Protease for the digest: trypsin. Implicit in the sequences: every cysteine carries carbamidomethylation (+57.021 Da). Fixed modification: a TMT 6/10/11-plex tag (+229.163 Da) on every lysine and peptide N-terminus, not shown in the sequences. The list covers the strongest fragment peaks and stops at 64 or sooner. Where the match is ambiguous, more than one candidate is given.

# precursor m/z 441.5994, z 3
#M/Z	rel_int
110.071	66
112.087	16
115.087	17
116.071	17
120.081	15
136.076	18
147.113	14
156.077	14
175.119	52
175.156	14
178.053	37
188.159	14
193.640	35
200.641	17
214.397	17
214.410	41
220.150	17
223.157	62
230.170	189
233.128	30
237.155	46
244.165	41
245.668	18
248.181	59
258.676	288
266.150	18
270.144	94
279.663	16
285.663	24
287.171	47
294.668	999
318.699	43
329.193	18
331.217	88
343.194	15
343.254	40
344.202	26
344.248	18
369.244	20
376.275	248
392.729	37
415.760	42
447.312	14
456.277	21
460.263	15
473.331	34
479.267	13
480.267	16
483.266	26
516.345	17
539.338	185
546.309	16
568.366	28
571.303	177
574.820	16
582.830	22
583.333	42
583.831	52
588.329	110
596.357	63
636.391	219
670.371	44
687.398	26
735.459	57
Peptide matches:
1. RSDVPYK | secure
PTMs: only the fixed ones
Monoisotopic mass: 1321.7760 Da
Observed mass: 1321.776 Da
Stretches of unproven order: none
Peak annotations:
  112.087 immonium R-NH3
  136.076 immonium Y
  193.640 b1++
  230.170 cleaved tag
  237.155 b2++
  285.663 b3-H2O++
  294.668 b3++
  318.699 y3++
  344.202 b4++
  376.275 y1
  392.729 b5++
  456.277 b2-NH3
  539.338 y2
  571.303 b3-NH3
  588.329 b3
  636.391 y3
  670.371 b4-NH3
  687.398 b4
  735.459 y4